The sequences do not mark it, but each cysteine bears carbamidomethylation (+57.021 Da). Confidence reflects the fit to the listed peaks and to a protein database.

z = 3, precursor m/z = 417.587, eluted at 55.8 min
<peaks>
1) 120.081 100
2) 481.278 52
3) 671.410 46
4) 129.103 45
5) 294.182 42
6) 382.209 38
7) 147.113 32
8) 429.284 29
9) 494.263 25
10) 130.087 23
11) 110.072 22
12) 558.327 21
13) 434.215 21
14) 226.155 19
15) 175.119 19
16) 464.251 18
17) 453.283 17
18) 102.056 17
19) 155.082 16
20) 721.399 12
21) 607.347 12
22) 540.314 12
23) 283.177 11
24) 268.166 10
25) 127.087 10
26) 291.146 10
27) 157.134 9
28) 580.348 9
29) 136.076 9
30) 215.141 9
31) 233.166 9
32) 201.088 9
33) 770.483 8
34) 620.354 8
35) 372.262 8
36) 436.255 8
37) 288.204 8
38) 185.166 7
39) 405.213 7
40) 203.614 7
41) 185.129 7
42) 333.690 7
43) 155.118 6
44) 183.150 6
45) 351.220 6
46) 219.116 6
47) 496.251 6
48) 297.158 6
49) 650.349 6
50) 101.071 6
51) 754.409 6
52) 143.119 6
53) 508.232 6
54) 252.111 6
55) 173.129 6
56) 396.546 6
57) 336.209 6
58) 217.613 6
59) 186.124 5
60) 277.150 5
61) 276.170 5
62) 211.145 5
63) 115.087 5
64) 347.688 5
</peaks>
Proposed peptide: PGLNVVLEGPKK (confident)
Chemical formula: C57H99N15O16 | Explained intensity: 46% | Backbone bonds with an ion: 9 of 11 | Taxon: Homo sapiens | Residues whose order the peaks leave open: P1-G2, P10-K11
What each peak is:
- 102.056: E immonium
- 127.087: a2
- 129.103: y1-18
- 130.087: y1-17
- 147.113: y1
- 155.082: b2
- 268.166: b3
- 283.177: internal GPK
- 336.209: y6(2+)
- 372.262: y3
- 382.209: b4
- 429.284: y4
- 453.283: a5
- 464.251: b5-17
- 481.278: b5
- 540.314: y5-18
- 558.327: y5
- 580.348: b6
- 671.410: y6
- 770.483: y7

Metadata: This sample is of Homo sapiens origin. Sample details: time: 7 h; method: label-free. Proteolysis was carried out with trypsin. Tandem mass spectra were obtained by HCD.